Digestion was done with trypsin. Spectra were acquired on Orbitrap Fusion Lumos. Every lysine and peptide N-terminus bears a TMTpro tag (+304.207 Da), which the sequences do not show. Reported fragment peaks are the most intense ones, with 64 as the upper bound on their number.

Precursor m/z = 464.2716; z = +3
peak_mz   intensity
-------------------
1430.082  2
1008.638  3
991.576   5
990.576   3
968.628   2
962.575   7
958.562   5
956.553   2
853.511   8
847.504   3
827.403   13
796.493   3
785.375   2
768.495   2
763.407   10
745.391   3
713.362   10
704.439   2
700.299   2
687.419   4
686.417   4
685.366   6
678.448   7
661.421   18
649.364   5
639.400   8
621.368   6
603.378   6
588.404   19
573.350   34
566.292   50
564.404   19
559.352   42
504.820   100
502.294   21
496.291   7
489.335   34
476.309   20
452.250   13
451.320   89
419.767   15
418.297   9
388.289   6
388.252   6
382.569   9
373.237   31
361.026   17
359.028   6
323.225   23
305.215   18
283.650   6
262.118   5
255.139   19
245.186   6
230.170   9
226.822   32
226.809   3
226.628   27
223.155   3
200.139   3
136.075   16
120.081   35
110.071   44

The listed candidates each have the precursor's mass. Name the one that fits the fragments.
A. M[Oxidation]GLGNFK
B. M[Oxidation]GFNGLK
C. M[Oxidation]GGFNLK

C, peptide M[Oxidation]GGFNLK.

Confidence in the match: 0.99
Labelled peaks: 120.081 immonium F | 262.118 int GGF | 305.215 cleaved tag | 451.320 y(1) | 452.250 b(1) | 502.294 b(3)-CH4SO | 564.404 y(2) | 566.292 b(3) | 649.364 b(4)-CH4SO | 661.421 y(3)-NH3 | 678.448 y(3) | 685.366 a(4) | 713.362 b(4) | 763.407 b(5)-CH4SO | 827.403 b(5)